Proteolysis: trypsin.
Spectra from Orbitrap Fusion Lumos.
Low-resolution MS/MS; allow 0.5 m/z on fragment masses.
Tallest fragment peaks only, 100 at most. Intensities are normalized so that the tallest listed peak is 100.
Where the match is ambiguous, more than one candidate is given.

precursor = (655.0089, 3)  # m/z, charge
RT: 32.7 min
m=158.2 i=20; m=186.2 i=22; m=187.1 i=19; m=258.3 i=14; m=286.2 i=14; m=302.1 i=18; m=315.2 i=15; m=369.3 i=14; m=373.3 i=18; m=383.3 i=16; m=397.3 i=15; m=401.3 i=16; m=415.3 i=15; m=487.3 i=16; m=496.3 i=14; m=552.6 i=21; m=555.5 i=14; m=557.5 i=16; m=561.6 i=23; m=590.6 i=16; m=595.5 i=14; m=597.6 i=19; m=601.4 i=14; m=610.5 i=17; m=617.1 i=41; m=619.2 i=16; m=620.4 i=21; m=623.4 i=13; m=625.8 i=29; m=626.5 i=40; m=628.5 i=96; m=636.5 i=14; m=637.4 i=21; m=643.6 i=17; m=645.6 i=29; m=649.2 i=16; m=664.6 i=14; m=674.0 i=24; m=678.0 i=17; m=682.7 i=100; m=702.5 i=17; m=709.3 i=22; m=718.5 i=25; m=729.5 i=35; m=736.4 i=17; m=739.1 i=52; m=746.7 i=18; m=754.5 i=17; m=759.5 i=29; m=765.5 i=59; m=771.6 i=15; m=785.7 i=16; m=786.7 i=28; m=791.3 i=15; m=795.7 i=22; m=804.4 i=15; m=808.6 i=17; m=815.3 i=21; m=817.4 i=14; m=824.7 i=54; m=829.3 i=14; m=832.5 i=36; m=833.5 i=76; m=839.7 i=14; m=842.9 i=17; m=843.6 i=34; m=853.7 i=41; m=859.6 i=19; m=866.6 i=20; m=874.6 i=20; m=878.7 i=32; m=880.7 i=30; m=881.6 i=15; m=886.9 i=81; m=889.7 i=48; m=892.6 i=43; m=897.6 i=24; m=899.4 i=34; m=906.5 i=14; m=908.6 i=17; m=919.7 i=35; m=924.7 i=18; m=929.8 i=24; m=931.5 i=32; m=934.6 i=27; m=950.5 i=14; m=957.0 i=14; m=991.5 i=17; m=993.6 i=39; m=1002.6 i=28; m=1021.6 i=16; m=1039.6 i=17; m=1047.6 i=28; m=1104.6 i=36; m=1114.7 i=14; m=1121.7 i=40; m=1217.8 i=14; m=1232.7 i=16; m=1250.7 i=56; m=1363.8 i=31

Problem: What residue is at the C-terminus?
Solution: Residue: lysine (K).

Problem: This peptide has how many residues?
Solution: Its length is 17 residues.

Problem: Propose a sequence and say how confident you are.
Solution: NAED(+57.02)LLEQDIHPTAVIK
How sure: strong, 85%

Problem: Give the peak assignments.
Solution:
mz,ion
628.5,y_6+
765.5,y_7+
383.3,y_7++
878.7,y_8+
993.6,y_9+
1121.7,y_10+
561.6,y_10++
1250.7,y_11+
625.8,y_11++
1363.8,y_12+
682.7,y_12++
739.1,y_13++
889.7,y_15++
186.2,b_2+
315.2,b_3+
487.3,b_4+
610.5,y_6-H2O+
843.6,b_15-H2O++
158.2,a_2+
649.2,p-H2O+++

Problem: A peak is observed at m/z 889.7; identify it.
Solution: The annotation at m/z 889.7 is y_15++, which stands for the last 15 residues (EDLLEQDIHPTAVIK), charge 2+.